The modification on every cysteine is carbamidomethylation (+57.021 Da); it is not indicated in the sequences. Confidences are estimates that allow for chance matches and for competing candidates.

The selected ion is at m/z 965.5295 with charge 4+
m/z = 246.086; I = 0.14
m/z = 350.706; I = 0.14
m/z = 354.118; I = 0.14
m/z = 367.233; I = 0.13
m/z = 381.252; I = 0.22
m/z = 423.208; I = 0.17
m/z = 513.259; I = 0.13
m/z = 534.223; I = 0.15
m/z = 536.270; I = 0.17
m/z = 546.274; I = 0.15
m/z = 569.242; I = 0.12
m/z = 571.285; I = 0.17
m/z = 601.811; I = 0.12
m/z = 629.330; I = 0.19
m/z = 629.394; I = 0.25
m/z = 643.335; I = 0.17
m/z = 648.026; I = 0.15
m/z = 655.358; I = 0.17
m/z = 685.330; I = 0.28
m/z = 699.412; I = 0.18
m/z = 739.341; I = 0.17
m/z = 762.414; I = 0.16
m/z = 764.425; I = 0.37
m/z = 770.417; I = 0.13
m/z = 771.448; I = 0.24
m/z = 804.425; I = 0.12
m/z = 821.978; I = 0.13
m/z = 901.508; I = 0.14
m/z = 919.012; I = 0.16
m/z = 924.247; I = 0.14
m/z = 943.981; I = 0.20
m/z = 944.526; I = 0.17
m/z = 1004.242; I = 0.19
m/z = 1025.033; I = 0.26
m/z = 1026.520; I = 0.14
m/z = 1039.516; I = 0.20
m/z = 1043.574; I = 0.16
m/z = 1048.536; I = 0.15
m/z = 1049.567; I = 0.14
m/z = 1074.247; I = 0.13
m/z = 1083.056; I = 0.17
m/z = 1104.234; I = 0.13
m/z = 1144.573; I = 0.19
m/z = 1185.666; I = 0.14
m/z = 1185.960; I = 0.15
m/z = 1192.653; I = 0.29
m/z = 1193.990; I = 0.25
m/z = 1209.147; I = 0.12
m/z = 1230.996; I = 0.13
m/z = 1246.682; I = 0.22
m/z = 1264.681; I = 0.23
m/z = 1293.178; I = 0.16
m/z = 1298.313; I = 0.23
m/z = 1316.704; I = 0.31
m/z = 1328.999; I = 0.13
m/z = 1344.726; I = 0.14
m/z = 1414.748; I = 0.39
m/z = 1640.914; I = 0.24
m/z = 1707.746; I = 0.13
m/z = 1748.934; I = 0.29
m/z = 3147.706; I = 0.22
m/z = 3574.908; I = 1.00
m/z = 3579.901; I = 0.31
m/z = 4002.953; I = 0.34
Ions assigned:
* 381.25 = b4
* 629.33 = y17^3+
* 699.41 = y6
* 901.51 = y8
* 1025.03 = y18^2+
* 1185.67 = b21^2+
* 1192.65 = y31^3+
* 1293.18 = b23^2+
* 1344.73 = y12-NH3
* 1748.93 = y16
Possible sequences:
* AVLPAVCFNRPFLIVIYHTSAQSILFMAKVNNPK - strong
Formula: C180H284N46O44S2
Intensity explained: 16%
Cleavages seen: 9 of 33
Protein match: Serine (or cysteine) peptidase inhibitor, clade A, member 3K (Serpina3k, A0A0R4J0I1)
Neutral mass: 3858.089 Da
Residues the ladder does not order: A1-L3, A5-I16, T19-A21, Q22-S23, I24-F26, M27-A28, K29-K34

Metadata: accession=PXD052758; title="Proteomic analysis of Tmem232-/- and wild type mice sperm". In terms of species, the sample is from Mus musculus. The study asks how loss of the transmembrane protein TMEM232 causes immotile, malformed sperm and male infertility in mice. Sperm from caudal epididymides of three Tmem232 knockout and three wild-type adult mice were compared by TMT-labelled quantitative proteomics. Sample details: material: sperm from caudal epididymis; time: 8 weeks old; multiplexed genotypes: Tmem232 knockout and wild type. Enzyme used for proteolysis: trypsin. Acquired on timsTOF Pro. These are deconvoluted peaks, so an ion of higher charge, the precursor included, can appear at its 1+ m/z.